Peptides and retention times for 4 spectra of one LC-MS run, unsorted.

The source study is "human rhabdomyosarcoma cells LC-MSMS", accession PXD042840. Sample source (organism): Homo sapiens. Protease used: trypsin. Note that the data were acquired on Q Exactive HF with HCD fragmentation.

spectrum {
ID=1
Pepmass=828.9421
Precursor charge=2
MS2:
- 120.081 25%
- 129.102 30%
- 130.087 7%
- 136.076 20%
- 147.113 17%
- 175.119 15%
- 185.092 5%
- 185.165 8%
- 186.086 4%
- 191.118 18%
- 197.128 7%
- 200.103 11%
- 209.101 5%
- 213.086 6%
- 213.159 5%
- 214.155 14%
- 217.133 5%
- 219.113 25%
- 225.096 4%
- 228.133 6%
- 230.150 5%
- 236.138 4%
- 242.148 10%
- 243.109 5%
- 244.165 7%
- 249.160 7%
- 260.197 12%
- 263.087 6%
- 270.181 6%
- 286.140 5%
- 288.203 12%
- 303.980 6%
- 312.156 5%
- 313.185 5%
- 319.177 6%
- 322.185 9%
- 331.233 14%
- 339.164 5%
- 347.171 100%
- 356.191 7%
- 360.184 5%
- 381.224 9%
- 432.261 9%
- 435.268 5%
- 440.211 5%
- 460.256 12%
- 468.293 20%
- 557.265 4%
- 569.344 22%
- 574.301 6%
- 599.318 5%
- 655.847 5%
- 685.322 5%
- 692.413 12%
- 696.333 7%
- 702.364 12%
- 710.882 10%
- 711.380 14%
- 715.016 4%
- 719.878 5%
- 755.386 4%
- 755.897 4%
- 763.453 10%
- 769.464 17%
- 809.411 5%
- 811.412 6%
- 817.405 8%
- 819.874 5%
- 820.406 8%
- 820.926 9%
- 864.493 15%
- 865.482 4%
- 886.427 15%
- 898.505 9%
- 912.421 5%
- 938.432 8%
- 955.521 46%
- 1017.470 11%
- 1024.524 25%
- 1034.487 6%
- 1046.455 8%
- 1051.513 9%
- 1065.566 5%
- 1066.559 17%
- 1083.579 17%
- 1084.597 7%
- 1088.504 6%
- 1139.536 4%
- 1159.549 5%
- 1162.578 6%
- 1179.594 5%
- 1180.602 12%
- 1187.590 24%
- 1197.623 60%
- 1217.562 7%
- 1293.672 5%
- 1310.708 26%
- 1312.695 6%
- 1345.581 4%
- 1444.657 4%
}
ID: FAQINQGESITHALK
Certainty: confident
Fragment annotation:
347.17,b3
1197.62,y11
955.52,y9
129.10,y1-H2O
1310.71,y12
219.11,b2
120.08,imm. F
569.34,y5
468.29,y4
191.12,a2
1066.56,y10-NH3
769.46,y7
1083.58,y10
147.11,y1
331.23,y3
711.38,y13-NH3^2
214.16,int QI-CO
260.20,y2
460.26,b4
702.36,b6
1180.60,y11-NH3
200.10,int AQ
242.15,int QI
710.88,y13-H2O^2
898.51,y8
322.19,int HAL
432.26,a4
130.09,y1-NH3
356.19,int QIN
319.18,a3
574.30,b5
228.13,int IN
599.32,y11^2
1065.57,y10-H2O
243.11,int NQ
1293.67,y12-NH3
685.32,b6-NH3
719.88,y13^2
209.10,int HA
313.19,int AQI
186.09,int QG
557.27,b5-NH3
tR = 51.6 min

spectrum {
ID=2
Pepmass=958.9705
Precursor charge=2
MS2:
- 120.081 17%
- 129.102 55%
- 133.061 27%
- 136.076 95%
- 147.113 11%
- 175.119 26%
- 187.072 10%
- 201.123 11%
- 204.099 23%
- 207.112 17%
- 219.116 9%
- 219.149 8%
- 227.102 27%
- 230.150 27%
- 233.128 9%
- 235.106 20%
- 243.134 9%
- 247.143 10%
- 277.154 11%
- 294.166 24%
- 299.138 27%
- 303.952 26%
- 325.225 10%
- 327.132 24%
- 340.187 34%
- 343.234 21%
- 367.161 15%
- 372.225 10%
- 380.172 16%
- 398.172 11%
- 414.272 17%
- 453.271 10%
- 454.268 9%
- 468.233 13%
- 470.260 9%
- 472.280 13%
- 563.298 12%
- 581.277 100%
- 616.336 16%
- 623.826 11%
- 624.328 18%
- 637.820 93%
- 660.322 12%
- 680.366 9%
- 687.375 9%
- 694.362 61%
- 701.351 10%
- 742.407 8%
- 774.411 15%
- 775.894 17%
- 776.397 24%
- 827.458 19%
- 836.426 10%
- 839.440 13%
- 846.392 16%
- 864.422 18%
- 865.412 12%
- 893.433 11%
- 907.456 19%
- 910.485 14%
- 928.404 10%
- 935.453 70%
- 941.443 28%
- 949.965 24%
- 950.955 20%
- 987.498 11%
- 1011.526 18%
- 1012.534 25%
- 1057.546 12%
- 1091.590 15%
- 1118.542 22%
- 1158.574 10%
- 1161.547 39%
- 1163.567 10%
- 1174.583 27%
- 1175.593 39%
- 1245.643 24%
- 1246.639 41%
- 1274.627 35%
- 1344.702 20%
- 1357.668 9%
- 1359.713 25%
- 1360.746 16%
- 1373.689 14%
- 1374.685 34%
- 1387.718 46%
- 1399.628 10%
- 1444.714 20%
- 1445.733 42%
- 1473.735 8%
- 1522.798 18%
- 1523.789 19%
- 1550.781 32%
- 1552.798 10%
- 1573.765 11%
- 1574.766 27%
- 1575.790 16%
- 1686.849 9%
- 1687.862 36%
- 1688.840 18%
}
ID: RHPYFYAPELLYYAN
Certainty: confident
Fragment annotation:
581.28,b9^2
136.08,imm. Y
637.82,b10^2
935.45,b7
694.36,b11^2
1387.72,b11
1246.64,a10
1161.55,b9
1274.63,b10
340.19,int PEL
1550.78,b12
133.06,y1
1359.71,a11
776.40,b12^2 iso1
949.97,precursor-H2O^2
294.17,b2
204.10,y2
907.46,a7
864.42,b6
775.89,b12^2
120.08,imm. F
616.34,int PELLY
367.16,y3
468.23,b7^2
398.17,int YYA
187.07,y2-NH3
453.27,int PELL
701.35,b5
836.43,a6
tR = 60.8 min

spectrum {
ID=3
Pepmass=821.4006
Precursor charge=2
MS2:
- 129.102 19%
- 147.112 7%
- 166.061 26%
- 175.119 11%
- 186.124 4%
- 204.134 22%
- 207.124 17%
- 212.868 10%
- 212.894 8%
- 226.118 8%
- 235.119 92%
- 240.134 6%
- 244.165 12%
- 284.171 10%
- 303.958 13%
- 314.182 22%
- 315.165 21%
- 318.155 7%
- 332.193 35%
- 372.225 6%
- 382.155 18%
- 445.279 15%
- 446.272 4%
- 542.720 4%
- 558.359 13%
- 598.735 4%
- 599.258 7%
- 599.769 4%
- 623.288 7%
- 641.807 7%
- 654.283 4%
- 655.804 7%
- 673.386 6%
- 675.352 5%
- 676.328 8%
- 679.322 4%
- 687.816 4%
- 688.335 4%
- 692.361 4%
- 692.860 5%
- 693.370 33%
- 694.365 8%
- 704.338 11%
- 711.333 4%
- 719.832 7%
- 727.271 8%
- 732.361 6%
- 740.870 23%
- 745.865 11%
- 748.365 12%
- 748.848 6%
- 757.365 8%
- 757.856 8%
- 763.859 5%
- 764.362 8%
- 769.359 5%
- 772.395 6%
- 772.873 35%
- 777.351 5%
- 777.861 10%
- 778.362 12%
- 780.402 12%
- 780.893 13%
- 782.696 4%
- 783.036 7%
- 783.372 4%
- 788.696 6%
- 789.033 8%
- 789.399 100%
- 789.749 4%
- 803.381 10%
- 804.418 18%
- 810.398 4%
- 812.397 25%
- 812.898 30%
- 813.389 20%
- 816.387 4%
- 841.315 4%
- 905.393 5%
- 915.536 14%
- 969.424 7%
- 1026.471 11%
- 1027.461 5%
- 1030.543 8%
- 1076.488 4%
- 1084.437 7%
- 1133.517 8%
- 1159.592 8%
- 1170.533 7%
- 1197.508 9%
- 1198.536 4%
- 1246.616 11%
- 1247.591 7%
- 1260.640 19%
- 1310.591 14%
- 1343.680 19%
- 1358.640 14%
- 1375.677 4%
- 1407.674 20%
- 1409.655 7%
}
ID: PHM[Oxidation]TEDNKDLIQGK
Certainty: confident
Fragment annotation:
789.40,precursor-CH4SO^2
235.12,b2
332.19,y3
772.87,y13^2
812.90,precursor-NH3^2
812.40,precursor-H2O^2
740.87,y13-CH4SO^2
204.13,y2
314.18,y3-H2O
315.17,y3-NH3
1407.67,y12
129.10,y1-H2O
1343.68,y12-CH4SO
1260.64,y11
382.16,b3
207.12,a2
445.28,y4
915.54,y8
1310.59,b11
558.36,y5
704.34,y12^2
1197.51,b10
1133.52,b10-CH4SO
1030.54,y9
727.27,b6
1159.59,y10
764.36,y13-NH3^2
719.83,b12^2
1084.44,b9
147.11,y1
599.26,b10^2
318.16,b3-CH4SO
655.80,b11^2
673.39,y6
763.86,y13-H2O^2
186.12,y2-H2O
841.32,b7
542.72,b9^2
tR = 15.0 min

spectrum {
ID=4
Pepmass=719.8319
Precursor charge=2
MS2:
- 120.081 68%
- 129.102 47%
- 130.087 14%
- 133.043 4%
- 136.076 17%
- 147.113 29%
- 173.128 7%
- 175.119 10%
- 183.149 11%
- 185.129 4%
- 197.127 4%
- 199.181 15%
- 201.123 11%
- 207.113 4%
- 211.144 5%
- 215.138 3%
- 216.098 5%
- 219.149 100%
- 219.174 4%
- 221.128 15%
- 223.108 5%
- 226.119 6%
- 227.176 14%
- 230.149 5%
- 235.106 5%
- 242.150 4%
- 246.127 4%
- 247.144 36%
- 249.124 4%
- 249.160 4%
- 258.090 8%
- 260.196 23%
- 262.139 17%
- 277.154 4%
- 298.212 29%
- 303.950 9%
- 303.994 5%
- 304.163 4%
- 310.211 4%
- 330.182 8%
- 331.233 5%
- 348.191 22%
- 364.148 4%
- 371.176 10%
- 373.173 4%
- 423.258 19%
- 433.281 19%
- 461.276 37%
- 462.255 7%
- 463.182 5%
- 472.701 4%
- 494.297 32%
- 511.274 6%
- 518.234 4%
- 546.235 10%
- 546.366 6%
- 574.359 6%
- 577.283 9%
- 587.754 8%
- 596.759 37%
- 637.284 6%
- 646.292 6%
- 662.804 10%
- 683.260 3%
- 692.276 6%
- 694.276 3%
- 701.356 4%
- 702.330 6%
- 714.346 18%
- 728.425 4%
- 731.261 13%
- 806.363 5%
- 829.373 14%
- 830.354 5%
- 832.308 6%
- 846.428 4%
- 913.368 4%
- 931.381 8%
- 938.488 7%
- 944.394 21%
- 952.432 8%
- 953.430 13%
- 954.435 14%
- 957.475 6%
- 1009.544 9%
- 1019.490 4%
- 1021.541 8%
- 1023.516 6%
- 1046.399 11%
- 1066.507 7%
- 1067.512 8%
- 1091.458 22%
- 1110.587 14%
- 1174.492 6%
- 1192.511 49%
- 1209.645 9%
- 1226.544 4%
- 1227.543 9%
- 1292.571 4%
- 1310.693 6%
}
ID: FVTFDDHDTVDK
Certainty: confident
Fragment annotation:
219.15,a2
120.08,imm. F
1192.51,y10
129.10,y1-H2O
596.76,y10^2
247.14,b2
147.11,y1
348.19,b3
1091.46,y9
944.39,y8
714.35,y6
262.14,y2
221.13,int TF-CO
829.37,y7
130.09,y1-NH3
201.12,int VT
546.24,y9^2
577.28,y5
587.75,y10-H2O^2
330.18,b3-H2O
462.26,y4
173.13,int VT-CO
1174.49,y10-H2O
637.28,y11-H2O^2
646.29,y11^2
472.70,y8^2
249.12,int TF
364.15,int TFD
tR = 52.4 min